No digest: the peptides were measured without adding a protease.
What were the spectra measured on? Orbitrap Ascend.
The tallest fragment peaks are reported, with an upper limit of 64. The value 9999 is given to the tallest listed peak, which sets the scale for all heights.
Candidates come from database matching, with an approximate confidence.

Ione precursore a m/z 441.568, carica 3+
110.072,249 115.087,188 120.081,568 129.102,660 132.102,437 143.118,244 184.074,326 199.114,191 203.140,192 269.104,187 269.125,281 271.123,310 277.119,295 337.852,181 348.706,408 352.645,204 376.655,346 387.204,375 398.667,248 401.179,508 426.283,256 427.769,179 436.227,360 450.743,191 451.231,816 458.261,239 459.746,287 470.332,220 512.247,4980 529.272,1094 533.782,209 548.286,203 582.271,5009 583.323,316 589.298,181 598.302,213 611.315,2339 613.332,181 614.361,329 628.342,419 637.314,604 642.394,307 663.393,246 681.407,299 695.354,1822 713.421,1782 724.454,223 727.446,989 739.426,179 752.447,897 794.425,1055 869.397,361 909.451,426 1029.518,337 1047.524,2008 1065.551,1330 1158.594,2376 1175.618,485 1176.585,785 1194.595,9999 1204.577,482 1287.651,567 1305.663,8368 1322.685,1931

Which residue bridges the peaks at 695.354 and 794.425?
The match is valine (V): gap 99.071, residue mass 99.068.

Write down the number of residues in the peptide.
10 amino acid residues.

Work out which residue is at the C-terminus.
F, phenylalanine.

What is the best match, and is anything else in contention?
KERDVIMREF
Match confidence: 0.99
Other candidates: none in contention

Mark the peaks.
[(451.231, "y3"), (582.271, "y4"), (695.354, "y5"), (794.425, "y6"), (909.451, "y7"), (1065.551, "y8"), (1194.595, "y9"), (529.272, "b4"), (628.342, "b5"), (277.119, "y2-H2O"), (1176.585, "y9-H2O"), (199.114, "b3-NH3 2+"), (512.247, "b4-NH3"), (611.315, "b5-NH3"), (1322.685, "p"), (401.179, "internal ERD"), (120.081, "F immonium")]

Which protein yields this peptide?
Eukaryotic initiation factor 4A-I (EIF4A1, P60842), residues 309 to 318 (other genes whose proteins hold it: 1).

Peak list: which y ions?
y3, y4, y5, y6, y7, y8 and y9.